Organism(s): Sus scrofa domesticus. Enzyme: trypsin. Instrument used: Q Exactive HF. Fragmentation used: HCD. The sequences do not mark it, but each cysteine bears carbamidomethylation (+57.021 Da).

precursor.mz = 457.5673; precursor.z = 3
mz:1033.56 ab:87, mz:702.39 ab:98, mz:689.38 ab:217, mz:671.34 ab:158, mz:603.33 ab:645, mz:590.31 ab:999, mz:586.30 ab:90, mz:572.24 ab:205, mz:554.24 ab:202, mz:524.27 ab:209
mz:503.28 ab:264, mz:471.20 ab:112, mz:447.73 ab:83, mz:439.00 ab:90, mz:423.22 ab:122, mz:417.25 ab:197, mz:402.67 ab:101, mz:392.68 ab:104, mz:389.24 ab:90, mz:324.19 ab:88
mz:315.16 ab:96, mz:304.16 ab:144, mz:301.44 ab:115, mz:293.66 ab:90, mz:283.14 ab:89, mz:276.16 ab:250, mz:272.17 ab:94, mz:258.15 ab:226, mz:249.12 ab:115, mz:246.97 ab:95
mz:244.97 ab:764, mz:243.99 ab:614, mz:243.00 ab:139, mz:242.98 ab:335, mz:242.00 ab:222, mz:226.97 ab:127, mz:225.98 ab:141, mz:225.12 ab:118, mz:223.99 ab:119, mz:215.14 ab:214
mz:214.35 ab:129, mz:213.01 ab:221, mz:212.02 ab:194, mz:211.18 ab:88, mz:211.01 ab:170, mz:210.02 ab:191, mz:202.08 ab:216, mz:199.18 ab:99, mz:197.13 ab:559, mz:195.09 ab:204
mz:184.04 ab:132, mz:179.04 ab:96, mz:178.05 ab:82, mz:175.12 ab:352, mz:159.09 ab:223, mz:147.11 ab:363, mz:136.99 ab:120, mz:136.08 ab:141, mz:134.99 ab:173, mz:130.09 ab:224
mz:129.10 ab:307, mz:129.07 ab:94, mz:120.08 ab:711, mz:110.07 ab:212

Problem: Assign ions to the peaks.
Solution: y(1) +R at 175.12, y(2) +E at 304.16, y(3) +I at 417.25, y(4) +W at 603.33, y(5) +V at 702.39, b(2) +GH at 195.09, b(4) +FE at 471.20, b(5) +T at 572.24, y(4)-NH3 at 586.30, y(4)-NH3 2+ at 293.66, b(5)-H2O at 554.24, H immonium at 110.07, F immonium at 120.08, W immonium at 159.09

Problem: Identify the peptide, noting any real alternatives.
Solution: {"GHFETPVWIER": 0.99}

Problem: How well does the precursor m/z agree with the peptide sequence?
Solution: The expected m/z is 457.5666, making the error +1.6 ppm.

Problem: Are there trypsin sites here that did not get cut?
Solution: None present.

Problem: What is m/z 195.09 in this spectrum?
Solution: Ion: b(2). m/z: 195.09. Corresponds to the first 2 residues (GH), charge 1+.